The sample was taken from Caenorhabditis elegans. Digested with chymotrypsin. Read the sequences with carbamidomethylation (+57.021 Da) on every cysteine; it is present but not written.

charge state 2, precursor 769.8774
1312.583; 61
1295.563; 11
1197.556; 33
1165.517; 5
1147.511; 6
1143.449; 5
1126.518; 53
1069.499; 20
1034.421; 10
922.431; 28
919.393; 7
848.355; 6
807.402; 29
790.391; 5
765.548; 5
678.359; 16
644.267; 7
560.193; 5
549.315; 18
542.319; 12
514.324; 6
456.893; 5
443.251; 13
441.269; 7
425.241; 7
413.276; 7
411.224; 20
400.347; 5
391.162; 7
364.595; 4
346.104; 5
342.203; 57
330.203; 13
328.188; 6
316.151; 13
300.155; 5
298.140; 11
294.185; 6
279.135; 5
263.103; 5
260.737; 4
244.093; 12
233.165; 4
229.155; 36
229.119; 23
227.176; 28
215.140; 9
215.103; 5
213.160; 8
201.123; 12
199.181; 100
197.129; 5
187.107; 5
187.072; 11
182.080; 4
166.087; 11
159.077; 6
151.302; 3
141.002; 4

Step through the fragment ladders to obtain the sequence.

The precursor has m/z 769.8774 and charge 2+, which gives a neutral mass of 1537.740 Da.

The y series goes from the C-terminus, and its starting value is water plus a proton (19.018):
y1 166.087: +147.069 = F
y? 549.315: +383.228 = an unassigned stretch
y? 678.359: +129.044 = E
y? 807.402: +129.043 = E
y? 922.431: +115.029 = D
y? 1069.499: +147.068 = F
y? 1126.518: +57.019 = G
y? 1197.556: +71.038 = A
y? 1312.583: +115.027 = D
From: last y ion; to: whole peptide (MH+); difference: 226.16 = perhaps L/I + L/I

The b series is read from the N-terminus and starts from a proton (1.007):
b2 227.176: +226.169 = perhaps L/I + L/I
b3 342.203: +115.027 = D

Reading, N- to C-terminus: [gap 226.169]DAGFDEE[gap 383.228]F (unresolved stretches are given as masses).

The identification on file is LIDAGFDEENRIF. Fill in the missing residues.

226.169 = LI (calculated 226.168)
383.228 = NRI (calculated 383.228)
Its calculated mass is 1537.741 Da, and the precursor gives 1537.740.

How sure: 0.99
What each peak is: 159.08 int. DA-CO, 166.09 y1, 187.07 int. DA, 199.18 a2, 201.12 int. ID-CO, 227.18 b2, 229.12 int. ID, 244.09 int. EN, 263.10 int. FD, 300.16 int. IDA, 342.20 b3, 391.16 int. DAGF, 549.32 y4, 678.36 y5, 807.40 y6, 922.43 y7, 1069.50 y8, 1126.52 y9, 1197.56 y10, 1295.56 y11-NH3, 1312.58 y11